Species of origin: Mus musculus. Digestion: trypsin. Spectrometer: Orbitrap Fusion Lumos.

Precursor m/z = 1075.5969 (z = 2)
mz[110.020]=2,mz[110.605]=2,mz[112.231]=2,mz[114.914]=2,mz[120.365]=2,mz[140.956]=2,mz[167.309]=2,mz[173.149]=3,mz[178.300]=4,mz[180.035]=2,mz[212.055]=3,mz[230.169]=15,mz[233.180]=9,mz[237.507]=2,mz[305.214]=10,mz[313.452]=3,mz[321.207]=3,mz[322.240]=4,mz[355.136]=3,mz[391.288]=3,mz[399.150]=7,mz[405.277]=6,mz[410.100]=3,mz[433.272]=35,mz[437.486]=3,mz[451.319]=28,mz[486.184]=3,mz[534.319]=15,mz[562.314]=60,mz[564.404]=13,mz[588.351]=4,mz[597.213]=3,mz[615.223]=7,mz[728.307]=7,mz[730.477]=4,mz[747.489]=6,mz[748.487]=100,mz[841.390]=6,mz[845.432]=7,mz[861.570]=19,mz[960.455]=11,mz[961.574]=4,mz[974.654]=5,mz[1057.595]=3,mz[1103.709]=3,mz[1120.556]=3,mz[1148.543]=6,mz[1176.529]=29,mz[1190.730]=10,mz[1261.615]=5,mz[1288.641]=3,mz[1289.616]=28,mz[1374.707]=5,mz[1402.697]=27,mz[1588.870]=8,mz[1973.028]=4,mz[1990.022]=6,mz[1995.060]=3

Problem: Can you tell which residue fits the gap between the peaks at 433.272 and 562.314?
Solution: The two peaks differ by 129.042; this matches glutamate (E), residue mass 129.043.

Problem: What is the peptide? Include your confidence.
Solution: [TMTpro]-QEPGEN[Deamidated]SEILPSLK[TMTpro]
Assignment confidence: confident
Also possible: -

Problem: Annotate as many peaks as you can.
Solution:
  748.49 y4+
  562.31 b2+
  433.27 b1+
  1176.53 b8+
  1289.62 b9+
  451.32 y1+
  1402.70 b10+
  861.57 y5+
  534.32 a2+
  564.40 y2+
  960.46 b6+
  305.21 cleaved tag
  1190.73 y8+
  1588.87 y12+
  845.43 b5+
  399.15 PGEN[Deamidated] internal
  615.22 PGEN[Deamidated]SE internal
  405.28 a1+
  1148.54 a8+
  1374.71 a10+
  1261.62 a9+
  974.65 y6+
  730.48 y4-H2O+
  486.18 PGEN[Deamidated]S internal

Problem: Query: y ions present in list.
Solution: y1, y2, y4, y5, y6, y8 and y12.

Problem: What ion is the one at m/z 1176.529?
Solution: It is b8+ at m/z 1176.529: the first 8 residues (QEPGENSE), charge 1+.